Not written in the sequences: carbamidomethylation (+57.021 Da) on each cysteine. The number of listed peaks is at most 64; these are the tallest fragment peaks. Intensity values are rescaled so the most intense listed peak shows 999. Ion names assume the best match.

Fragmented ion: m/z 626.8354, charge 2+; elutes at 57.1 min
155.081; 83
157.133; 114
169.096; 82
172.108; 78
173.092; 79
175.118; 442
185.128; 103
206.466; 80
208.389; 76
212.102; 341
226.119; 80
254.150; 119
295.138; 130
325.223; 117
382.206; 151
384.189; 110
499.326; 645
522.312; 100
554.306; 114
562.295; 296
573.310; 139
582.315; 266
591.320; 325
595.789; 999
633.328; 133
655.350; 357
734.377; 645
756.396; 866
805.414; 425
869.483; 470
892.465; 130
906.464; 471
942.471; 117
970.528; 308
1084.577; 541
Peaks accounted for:
ion	m/z
y1 +R	175.118
y4 +HLE	554.306
y5 +T	655.350
y6 +T	756.396
y7 +L	869.483
y8 +T	970.528
y9 +N	1084.577
y10(2+) +P	591.320
b2 +AP	169.096
b4 +NT	384.189
y10-H2O(2+)	582.315
int(PN)	212.102
Candidate sequences:
* APNTLTTHLER: secure
Monoisotopic mass: 1251.6571 Da
Mass error: -0.7 ppm
Matched intensity: 44%
Taxon: Pseudomonas aeruginosa
Measured neutral mass: 1251.656 Da
Residues whose order the peaks leave open: H8-E10
Probably mixed in: ALYTATATATGGR, 2+, precursor 627.33. Ions: b2 185.128, y6 562.295, y7 633.328, y8 734.377, y9 805.414, y10 906.464

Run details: This one is from Pseudomonas aeruginosa PAO1. Sample conditions: material: cells; medium: M9 minimal medium; time: 16 h (mid-log phase). Enzymatic digestion was performed using trypsin. Note that the instrument was Q Exactive.